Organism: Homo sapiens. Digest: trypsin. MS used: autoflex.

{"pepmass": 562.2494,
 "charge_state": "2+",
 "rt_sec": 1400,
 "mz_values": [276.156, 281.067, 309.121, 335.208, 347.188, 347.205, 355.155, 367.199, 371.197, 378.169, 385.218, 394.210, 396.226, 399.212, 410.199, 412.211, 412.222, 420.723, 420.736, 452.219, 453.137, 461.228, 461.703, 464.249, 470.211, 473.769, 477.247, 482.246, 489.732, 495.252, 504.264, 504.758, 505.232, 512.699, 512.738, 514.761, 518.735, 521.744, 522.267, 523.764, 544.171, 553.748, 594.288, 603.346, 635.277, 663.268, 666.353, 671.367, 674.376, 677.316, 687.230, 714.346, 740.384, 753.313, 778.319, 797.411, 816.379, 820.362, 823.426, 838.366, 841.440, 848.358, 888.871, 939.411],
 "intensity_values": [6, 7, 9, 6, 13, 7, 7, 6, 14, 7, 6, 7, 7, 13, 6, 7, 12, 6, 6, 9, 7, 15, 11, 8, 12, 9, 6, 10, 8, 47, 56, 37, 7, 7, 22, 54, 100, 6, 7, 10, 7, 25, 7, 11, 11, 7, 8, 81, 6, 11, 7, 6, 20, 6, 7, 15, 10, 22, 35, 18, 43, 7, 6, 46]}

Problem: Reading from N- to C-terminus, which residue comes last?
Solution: That is lysine (K).

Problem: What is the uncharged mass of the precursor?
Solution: It comes to 1122.484 Da, via (m/z − 1.00728) × 2.

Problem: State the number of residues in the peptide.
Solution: It contains 10 residues.

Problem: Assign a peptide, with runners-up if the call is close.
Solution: SPTS[Phospho]PLNAEK 99%

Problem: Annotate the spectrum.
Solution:
276.156	y_2
347.188	y_3
355.155	b_4-98
452.219	b_5-98
453.137	b_4
461.228	y_4
461.703	y_8-17^2
470.211	y_8^2
518.735	y_9^2
553.748	precursor-17^2
635.277	a_6
663.268	b_6
671.367	y_6
740.384	y_7-98
820.362	y_7-18
838.366	y_7
841.440	y_8-98
848.358	b_8
939.411	y_8

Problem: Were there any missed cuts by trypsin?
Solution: None.